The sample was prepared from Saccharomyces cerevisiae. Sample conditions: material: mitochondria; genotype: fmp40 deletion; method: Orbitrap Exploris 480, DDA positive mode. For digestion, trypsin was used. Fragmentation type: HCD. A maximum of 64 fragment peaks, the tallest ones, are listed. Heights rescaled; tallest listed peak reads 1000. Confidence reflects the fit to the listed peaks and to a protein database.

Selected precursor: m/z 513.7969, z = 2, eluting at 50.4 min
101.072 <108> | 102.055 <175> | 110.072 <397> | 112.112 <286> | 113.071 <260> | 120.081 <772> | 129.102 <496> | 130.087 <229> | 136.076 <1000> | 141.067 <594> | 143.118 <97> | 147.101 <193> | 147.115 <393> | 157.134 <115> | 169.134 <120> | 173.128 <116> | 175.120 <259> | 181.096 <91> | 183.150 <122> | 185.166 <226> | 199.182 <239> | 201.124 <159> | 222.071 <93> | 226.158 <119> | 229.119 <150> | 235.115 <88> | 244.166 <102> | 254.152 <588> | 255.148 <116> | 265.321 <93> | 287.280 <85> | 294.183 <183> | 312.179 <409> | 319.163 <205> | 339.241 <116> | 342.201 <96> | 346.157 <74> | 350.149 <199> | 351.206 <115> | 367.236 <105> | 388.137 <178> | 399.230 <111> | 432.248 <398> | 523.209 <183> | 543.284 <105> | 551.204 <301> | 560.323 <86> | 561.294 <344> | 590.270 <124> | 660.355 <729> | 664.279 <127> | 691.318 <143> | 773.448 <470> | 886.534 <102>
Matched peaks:
| m/z | ion |
|---|---|
| 147.115 | y1 +K |
| 319.163 | y3 +GD |
| 432.248 | y4 +L |
| 561.294 | y5 +E |
| 660.355 | y6 +V |
| 773.448 | y7 +I |
| 886.534 | y8 +L |
| 141.067 | b2 +[Delta:H(2)C(2)]-GG |
| 254.152 | b3 +L |
| 367.236 | b4 +I |
| 129.102 | y1-H2O |
| 130.087 | y1-NH3 |
| 543.284 | y5-H2O |
| 113.071 | a2 |
| 226.158 | a3 |
| 339.241 | a4 |
| 399.230 | VELG internal |
| 102.055 | Imm-E |
Leading candidate: [Delta:H(2)C(2)]-GGLIVELGDK
Assignment confidence: 0.85
PTMs: an acetaldehyde adduct on the N-terminus; Calculated mass: 1025.5757 Da; Precursor mass error: +3.4 ppm; Matched intensity: 43%; Cleavages seen: 7 of 9; Species: Saccharomyces cerevisiae; Measured neutral mass: 1025.579 Da; Order taken from the database: G1-G2, G8-D9